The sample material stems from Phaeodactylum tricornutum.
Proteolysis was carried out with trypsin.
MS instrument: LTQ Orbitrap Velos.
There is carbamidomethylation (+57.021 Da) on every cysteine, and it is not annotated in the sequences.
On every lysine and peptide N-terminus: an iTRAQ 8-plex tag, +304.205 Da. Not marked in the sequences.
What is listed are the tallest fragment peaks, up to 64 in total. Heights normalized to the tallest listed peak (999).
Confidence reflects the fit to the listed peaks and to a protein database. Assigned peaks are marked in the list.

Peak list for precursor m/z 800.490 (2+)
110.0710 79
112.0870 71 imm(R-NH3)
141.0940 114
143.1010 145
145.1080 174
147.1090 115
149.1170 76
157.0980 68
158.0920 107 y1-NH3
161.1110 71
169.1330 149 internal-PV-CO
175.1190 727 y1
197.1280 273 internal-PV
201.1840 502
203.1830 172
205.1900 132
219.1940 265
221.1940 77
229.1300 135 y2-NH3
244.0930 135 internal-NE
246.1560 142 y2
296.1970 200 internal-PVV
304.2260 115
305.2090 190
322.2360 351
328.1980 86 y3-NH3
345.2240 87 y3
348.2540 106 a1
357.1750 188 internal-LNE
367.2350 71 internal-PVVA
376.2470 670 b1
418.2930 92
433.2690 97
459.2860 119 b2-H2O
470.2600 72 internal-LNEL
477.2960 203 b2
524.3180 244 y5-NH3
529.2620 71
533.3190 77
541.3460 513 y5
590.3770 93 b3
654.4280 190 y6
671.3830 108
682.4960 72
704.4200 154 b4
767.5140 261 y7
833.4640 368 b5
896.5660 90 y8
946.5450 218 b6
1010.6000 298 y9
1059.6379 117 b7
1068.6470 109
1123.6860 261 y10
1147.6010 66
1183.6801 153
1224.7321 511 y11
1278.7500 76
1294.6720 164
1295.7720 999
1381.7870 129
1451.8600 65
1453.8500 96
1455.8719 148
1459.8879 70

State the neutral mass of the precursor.
Neutral mass: 1598.965 Da; formula: (m/z − 1.00728) × 2.

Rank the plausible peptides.
ATLNELLPVVAR
Match confidence: 0.99

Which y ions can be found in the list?
y1, y2, y3, y5, y6, y7, y8, y9, y10 and y11.

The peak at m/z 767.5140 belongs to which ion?
For m/z 767.5140, the assignment is y7: the last 7 residues (LLPVVAR), charge 1+.